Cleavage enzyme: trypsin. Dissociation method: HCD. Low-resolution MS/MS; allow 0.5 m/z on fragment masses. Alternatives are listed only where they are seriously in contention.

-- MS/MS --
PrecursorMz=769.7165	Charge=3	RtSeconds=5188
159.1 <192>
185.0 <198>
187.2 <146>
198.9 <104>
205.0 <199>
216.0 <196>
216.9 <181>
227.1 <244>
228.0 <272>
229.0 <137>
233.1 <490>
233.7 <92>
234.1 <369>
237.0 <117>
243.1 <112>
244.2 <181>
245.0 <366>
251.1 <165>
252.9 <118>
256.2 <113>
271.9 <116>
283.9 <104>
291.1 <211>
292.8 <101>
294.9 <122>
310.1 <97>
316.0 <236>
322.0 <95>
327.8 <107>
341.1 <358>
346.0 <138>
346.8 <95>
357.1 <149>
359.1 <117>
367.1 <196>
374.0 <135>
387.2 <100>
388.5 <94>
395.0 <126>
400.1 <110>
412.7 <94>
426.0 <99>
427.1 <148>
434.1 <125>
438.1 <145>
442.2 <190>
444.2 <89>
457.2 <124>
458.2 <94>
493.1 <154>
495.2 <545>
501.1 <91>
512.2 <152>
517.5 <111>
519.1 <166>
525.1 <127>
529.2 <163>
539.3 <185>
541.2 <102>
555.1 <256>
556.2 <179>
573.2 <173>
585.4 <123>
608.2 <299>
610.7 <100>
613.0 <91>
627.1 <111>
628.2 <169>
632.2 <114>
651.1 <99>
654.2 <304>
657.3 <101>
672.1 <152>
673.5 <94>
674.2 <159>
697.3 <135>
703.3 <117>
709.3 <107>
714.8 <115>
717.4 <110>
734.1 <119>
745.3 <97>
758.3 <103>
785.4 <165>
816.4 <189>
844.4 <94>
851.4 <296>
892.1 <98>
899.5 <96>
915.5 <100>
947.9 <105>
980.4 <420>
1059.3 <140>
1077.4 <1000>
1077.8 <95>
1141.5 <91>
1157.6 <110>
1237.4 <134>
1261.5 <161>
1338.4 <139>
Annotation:
Imm-W	159.1
y2	234.1
y3	291.1
b3	346.0
y4	438.1
y5	495.2
y10++	539.3
b5-H2O	555.1
b5	573.2
y6	608.2
b6-H2O	654.2
b7	785.4
y8	851.4
y9	980.4
y10	1077.4
y11	1237.4
Ranking:
* ETDVQVLLATC(cam)PEGWIGFGSK [0.98]
PTMs: carbamidomethylation on C11
Molecular formula: C103H159N25O33S
Theoretical neutral mass: 2306.1253 Da
Matched intensity: 29%
Bonds covered: 12 of 20
Neutral mass: 2306.128 Da
Order not fixed by the main ion series: E1-D3, V4-Q5, V6-L7, L8-T10, G14-W15, S20-K21